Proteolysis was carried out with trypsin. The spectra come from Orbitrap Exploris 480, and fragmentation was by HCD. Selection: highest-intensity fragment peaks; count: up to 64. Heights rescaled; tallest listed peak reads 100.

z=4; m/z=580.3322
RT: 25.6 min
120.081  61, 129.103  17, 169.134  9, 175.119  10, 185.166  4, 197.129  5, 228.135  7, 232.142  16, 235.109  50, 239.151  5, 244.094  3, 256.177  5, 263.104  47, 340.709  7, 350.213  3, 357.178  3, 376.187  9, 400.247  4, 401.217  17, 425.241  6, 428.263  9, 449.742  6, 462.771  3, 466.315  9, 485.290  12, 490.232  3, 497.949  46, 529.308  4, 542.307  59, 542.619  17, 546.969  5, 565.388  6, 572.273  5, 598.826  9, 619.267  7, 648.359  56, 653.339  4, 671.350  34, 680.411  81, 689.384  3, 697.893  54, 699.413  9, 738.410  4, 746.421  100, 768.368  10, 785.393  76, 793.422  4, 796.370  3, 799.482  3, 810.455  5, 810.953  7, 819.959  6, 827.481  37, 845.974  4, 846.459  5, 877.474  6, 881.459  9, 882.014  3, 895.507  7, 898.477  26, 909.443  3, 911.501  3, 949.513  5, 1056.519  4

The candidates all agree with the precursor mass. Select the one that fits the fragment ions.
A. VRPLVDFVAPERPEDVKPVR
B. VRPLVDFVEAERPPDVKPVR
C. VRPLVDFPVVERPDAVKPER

VRPLVDFPVVERPDAVKPER, candidate C. Matched b and y ions by option: 12 for A, 12 for B and 24 for C.

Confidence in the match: 0.99
Matched peaks: 120.081 immonium F, 169.134 int(PV-CO), 175.119 y_1, 197.129 int(PV), 239.151 b_2-NH3, 256.177 b_2, 340.709 b_6(2+), 350.213 y_6(2+), 401.217 y_3, 425.241 int(PLVD), 462.771 b_8(2+), 466.315 b_4, 497.949 y_13(3+), 529.308 y_4, 546.969 y_14(3+), 565.388 b_5, 598.826 y_10(2+), 648.359 y_11(2+), 680.411 b_6, 689.384 y_12-NH3(2+), 697.893 y_12(2+), 699.413 y_6, 746.421 y_13(2+), 799.482 a_7, 810.455 b_14(2+), 810.953 y_14-H2O(2+), 819.959 y_14(2+), 827.481 b_7, 845.974 b_15(2+), 877.474 y_15(2+), 895.507 b_16(2+), 911.501 y_8
Looks chimeric with: DFLNEGGPVGR [z=2] - 232.142 y_2, 263.104 b_2, 376.187 b_3, 428.263 y_4, 490.232 b_4, 542.307 y_6, 671.350 y_7, 785.393 y_8, 898.477 y_9